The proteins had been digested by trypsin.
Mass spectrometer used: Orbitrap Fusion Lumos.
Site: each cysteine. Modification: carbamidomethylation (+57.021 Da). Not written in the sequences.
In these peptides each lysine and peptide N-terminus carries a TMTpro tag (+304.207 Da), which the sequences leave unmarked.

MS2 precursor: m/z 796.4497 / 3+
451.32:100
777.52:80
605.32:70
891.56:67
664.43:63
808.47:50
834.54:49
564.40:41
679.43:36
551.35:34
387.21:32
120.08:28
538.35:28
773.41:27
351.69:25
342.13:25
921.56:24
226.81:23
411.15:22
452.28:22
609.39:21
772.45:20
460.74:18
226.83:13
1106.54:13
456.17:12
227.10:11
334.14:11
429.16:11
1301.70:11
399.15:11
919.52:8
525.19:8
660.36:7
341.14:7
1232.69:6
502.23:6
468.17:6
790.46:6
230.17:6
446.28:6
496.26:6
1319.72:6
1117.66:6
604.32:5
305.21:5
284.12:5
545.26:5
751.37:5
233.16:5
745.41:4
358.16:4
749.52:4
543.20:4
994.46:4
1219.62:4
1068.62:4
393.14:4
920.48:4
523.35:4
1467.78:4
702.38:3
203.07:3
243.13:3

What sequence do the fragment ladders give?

Taking the precursor at m/z 796.4497 with its charge of 3+, we get a neutral mass of 2386.327 Da.

y series from the C-terminal end, starting value H2O + H+ (19.018):
y1 451.32: +432.30 = K(+304.21)
y2 564.40: +113.08 = L/I
y3 679.43: +115.03 = D
y4 808.47: +129.04 = E
y5 921.56: +113.09 = L/I
y6 1068.62: +147.06 = F
Beyond the last y ion, up to the whole peptide (MH+): 1318.71 = a gap, left open

b ladder from the N-terminus, baseline proton = 1.007:
b1 452.28: +451.27 = F with the terminal +304.21
b2 551.35: +99.07 = V
b3 664.43: +113.08 = L/I
b4 777.52: +113.09 = L/I
b5 834.54: +57.02 = G
b6 891.56: +57.02 = G
b8 1117.66: +226.10 = a gap that may be E + P (this step gives no order)
b9 1232.69: +115.03 = D
b10 1319.72: +87.03 = S

The steps fix FVLLGG[226.10]DSFLEDLK, where a mass stands for residues that they leave open. L = Leu or Ile.

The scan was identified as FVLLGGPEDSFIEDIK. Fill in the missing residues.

226.10: PE, 226.095 by calculation
The whole peptide comes to 2386.328 Da, against 2386.327 measured.

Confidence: 99%
Ions assigned:
451.32	y1+
777.52	b4+
891.56	b6+
664.43	b3+
808.47	y4+
834.54	b5+
564.40	y2+
679.43	y3+
551.35	b2+
120.08	immonium F
342.13	int PED
921.56	y5+
452.28	b1+
227.10	int PE
429.16	int PEDS
1301.70	b10-H2O+
399.15	int GPED
341.14	int GGPE
1232.69	b9+
790.46	y4-H2O+
1319.72	b10+
1117.66	b8+
305.21	tag ion
284.12	int GPE
358.16	int IED
749.52	a4+
1068.62	y6+
523.35	a2+
203.07	int DS
243.13	int IE
Probable co-eluting peptide: DANPAFADLMFEQNGLNLFYASK (4+, m/z 796.91): y2+ 538.35, b3+ 605.32, y3+ 609.39, y4+ 772.45, b5+ 773.41, y5+ 919.52, b6+ 920.48, b8+ 1106.54, b9+ 1219.62